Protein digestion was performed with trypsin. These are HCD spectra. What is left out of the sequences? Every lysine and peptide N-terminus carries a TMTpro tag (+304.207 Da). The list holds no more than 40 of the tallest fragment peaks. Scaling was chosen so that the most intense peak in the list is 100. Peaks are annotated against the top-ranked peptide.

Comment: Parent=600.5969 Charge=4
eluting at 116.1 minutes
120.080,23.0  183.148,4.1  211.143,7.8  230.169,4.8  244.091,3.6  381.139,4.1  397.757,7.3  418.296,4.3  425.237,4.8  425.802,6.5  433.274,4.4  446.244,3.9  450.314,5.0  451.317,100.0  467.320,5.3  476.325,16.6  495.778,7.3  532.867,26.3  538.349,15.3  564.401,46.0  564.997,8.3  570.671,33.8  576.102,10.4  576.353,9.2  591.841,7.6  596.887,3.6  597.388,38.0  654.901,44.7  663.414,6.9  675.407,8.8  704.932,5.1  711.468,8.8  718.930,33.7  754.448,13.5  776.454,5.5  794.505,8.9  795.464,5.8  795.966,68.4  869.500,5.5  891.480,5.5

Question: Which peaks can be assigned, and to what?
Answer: imm F (120.080) | int(DQ) (244.091) | y4-H3PO4++ (397.757) | b2++ (425.802) | y5-H3PO4++ (433.274) | y1+ (451.317) | b3-H2O++ (467.320) | b3++ (476.325) | b4++ (532.867) | y2+ (564.401) | parent-H3PO4++++ (576.102) | parent-H3PO4++++ iso1 (576.353) | b5++ (597.388) | b6++ (654.901) | y3+ (711.468) | b7++ (718.930) | b8++ (754.448) | y4-H3PO4+ (794.505) | b9-H3PO4++ (795.966) | b10-H3PO4++ (869.500)

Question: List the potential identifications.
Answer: KLTLEDQAT[Phospho]FIK (confidence 99%)